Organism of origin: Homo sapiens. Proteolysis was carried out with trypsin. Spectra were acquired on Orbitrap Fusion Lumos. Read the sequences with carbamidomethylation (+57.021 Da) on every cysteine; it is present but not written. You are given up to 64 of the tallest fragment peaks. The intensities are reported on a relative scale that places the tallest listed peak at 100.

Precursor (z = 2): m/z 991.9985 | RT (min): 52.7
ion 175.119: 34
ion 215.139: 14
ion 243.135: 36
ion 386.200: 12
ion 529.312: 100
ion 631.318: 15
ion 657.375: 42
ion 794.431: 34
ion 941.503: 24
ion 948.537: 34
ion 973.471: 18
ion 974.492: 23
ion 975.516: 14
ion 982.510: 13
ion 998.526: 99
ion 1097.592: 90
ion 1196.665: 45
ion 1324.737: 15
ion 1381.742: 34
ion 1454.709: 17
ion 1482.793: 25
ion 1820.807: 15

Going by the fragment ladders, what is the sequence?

Precursor neutral mass is 1981.982 Da (m/z 991.9985, charge state 2+).

With water plus a proton (19.018) as the starting point, the y ladder from the C-terminus reads:
y1 175.119: +156.101 = R
y ion 529.312: +354.193 = an unresolved gap
y ion 657.375: +128.063 = Q
y ion 794.431: +137.056 = H
y ion 941.503: +147.072 = F
y ion 998.526: +57.023 = G
y ion 1097.592: +99.066 = V
y ion 1196.665: +99.073 = V
y ion 1324.737: +128.072 = Q
y ion 1381.742: +57.005 = G
y ion 1482.793: +101.051 = T
Mass difference, last y ion to MH+: 500.20 = an unresolved gap

The b ladder begins at 1.007 (a proton) and is read from the N-terminus:
b2 243.135: +242.128 = a mass that would fit E + L/I, or K + N
b ion 1454.709: +1211.574 = an unresolved gap

Given the precursor mass, the b ion at 243.135 and the y ion at 1482.793 break bonds that are 258.07 apart: a mass that would fit E + E

Sequence with mass gaps: <242.128><258.07>TGQVVGFHQ<354.193>R.

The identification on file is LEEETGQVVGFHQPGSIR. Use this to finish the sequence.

242.128 Da is LE, whose residues add up to 242.127.
258.07 Da is EE, whose residues add up to 258.085.
354.193 Da is PGSI, whose residues add up to 354.190.
The peptide's calculated mass is 1981.986 Da.

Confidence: 0.99
Interpreted peaks: 175.119 [y1+], 529.312 [y5+], 657.375 [y6+], 794.431 [y7+], 941.503 [y8+], 998.526 [y9+], 1097.592 [y10+], 1196.665 [y11+], 1324.737 [y12+], 1381.742 [y13+], 1482.793 [y14+], 243.135 [b2+], 1454.709 [b13+], 215.139 [a2+]